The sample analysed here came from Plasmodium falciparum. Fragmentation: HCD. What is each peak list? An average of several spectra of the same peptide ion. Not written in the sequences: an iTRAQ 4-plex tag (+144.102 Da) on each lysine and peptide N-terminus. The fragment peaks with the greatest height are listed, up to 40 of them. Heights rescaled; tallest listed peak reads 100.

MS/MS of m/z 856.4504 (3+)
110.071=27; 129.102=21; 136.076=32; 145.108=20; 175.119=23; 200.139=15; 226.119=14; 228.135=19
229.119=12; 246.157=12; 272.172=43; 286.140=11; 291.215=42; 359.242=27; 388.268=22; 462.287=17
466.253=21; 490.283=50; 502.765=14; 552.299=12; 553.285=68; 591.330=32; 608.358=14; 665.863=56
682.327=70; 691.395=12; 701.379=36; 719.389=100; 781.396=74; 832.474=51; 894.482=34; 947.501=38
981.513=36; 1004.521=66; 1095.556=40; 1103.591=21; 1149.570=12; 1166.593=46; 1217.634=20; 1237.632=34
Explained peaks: y1 +R = 175.12, y2 +P = 272.17, y4 +GH = 466.25, y5 +S = 553.29, y6 +E = 682.33, y7 +V = 781.40, y8 +L = 894.48, y9 +S = 981.51, y10 +N = 1095.56, y11 +A = 1166.59, y12 +A = 1237.63, b1 +T = 246.16, b2 +L = 359.24, b3 +M = 490.28, b4 +T = 591.33, b5 +Q = 719.39, b6 +I = 832.47, b7 +D = 947.50, b8 +G = 1004.52, b9 +V = 1103.59, b10 +N = 1217.63, y11-NH3 = 1149.57, b5-H2O = 701.38, a3 = 462.29, a5 = 691.40, int(NL-CO) = 200.14, int(NL) = 228.14, int(ID) = 229.12, int(IDG) = 286.14, immonium H = 110.07, whole tag = 145.11
Top candidate: TLMTQIDGVNLAANSLVESGHPR - 99%
Chemical formula: C106[13C]3H183N32[15N]O36S
Cleavages seen: 21 of 22
Order taken from the database: G20-H21